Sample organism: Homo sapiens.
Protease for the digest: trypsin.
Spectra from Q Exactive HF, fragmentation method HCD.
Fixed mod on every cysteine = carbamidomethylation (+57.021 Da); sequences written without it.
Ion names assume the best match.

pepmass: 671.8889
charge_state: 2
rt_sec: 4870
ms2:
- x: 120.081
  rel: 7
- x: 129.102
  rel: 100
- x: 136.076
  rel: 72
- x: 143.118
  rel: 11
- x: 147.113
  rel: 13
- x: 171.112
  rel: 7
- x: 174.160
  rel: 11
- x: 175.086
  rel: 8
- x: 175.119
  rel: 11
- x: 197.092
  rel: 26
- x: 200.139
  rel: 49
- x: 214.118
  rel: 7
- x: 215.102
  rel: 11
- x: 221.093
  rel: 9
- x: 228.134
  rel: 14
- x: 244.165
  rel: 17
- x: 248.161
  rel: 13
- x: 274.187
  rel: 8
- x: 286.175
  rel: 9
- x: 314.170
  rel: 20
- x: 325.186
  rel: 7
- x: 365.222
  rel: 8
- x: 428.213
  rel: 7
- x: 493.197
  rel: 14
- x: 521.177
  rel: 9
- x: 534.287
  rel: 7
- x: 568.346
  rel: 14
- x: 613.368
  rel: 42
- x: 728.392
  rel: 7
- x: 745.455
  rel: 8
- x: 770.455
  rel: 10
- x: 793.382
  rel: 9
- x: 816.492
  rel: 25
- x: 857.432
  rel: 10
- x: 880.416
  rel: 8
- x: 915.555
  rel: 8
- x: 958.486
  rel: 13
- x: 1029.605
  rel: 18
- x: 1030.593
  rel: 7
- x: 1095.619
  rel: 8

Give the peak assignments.
147.113 -> y1+, 248.161 -> y2+, 745.455 -> y6+, 816.492 -> y7+, 915.555 -> y8+, 1029.605 -> y9+, 215.102 -> b2+, 314.170 -> b3+, 428.213 -> b4+, 1095.619 -> b10+, 129.102 -> y1-H2O+, 197.092 -> b2-H2O+, 286.175 -> a3+

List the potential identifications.
(+42.01)-TAVNVALIRDTK (firm, 99%)

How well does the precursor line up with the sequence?
That is an error of +1.2 ppm, since the calculated m/z is 671.8881.

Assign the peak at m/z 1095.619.
m/z 1095.619 is b10+: the first 10 residues (TAVNVALIRD), charge 1+.

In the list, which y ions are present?
y1, y2, y6, y7, y8 and y9.

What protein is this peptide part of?
Muscleblind-like protein 3 (MBNL3, Q9NUK0), residues 2 to 13.